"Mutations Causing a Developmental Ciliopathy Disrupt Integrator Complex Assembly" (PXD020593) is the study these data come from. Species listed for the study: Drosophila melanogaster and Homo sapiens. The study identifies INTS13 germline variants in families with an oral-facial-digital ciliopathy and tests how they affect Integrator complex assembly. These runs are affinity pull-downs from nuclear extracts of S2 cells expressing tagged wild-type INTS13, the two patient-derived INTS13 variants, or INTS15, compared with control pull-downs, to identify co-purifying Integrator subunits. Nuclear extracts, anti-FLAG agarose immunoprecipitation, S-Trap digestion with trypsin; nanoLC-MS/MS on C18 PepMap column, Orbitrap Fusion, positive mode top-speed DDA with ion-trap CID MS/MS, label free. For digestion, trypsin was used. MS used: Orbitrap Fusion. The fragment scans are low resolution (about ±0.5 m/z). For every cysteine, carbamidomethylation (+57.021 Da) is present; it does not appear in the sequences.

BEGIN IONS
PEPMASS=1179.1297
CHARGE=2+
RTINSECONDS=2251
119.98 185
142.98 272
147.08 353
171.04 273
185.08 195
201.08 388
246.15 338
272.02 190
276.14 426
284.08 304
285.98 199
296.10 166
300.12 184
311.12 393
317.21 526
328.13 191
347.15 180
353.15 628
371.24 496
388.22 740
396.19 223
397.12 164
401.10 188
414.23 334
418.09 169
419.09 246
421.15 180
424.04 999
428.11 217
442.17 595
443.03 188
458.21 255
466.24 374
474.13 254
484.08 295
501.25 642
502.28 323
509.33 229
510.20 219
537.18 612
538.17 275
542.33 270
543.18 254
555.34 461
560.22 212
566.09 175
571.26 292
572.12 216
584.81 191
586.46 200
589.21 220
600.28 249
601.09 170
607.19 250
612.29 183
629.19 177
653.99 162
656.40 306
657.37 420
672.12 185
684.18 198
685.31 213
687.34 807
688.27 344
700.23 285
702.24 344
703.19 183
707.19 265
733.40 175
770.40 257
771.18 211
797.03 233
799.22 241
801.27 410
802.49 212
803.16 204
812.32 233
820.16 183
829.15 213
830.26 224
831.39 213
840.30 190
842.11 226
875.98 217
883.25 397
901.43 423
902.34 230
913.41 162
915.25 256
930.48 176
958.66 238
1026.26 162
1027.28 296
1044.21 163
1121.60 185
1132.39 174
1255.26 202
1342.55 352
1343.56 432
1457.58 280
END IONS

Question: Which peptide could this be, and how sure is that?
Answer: GILSLAFQANPNSEDIWLAAVK
P(correct): 99%

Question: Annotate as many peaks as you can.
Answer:
- imm(F), 119.98
- y1, 147.08
- b2, 171.04
- y2, 246.15
- b3, 284.08
- y3-NH3, 300.12
- y3, 317.21
- b4-H2O, 353.15
- b4, 371.24
- y4, 388.22
- b5-H2O, 466.24
- y5, 501.25
- b6, 555.34
- y6, 687.34
- y6 iso1, 688.27
- b7, 702.24
- b7 iso1, 703.19
- b9, 901.43
- b9 iso1, 902.34
- y12, 1342.55